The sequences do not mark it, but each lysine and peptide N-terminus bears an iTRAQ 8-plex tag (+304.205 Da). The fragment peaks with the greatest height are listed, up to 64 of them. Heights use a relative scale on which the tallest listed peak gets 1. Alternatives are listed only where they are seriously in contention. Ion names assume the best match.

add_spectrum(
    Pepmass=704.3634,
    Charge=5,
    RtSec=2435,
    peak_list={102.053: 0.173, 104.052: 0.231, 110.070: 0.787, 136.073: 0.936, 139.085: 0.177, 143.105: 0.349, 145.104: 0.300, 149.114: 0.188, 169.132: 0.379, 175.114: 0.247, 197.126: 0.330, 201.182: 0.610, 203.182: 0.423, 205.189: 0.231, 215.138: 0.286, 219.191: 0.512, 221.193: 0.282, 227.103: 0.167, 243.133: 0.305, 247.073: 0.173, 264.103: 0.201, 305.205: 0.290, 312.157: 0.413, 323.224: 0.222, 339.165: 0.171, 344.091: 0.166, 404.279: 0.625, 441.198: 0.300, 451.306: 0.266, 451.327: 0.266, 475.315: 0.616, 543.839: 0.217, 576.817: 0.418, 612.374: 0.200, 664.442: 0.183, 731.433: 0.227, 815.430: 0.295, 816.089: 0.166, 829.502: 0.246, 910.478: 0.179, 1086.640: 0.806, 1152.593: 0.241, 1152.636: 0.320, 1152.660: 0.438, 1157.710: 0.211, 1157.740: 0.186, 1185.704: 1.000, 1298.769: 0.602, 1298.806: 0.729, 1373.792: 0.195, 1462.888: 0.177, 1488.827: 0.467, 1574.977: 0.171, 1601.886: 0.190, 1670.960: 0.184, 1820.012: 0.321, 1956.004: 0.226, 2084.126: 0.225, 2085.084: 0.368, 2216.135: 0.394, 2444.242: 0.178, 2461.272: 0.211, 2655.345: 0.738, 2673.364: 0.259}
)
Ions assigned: y(2) +NM at 264.103, b(1) +V at 404.279, b(2) +A at 475.315, b(3) +H at 612.374, b(7) at 1373.792, y(2)-NH3 at 247.073, b(18)-NH3 at 2655.345, imm. E at 102.053, imm. M at 104.052, imm. H at 110.070
Interpretation: VAHAKEENLSMHQMLDQTLLELNNM
Chance of being right: 0.90
Alternatives: none in contention
Monoisotopic mass: 3516.7989 Da
Precursor error: -5.2 ppm
Share of listed intensity explained: 18%
Cleavages seen: 5 of 24
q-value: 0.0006
Organism: Felis catus
Neutral mass: 3516.781 Da

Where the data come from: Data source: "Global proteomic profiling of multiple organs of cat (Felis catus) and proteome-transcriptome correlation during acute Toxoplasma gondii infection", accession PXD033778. Sample organism: Felis catus. Recorded for this sample: time: 7 days post-infection. Digest: trypsin. Measured on TripleTOF 5600.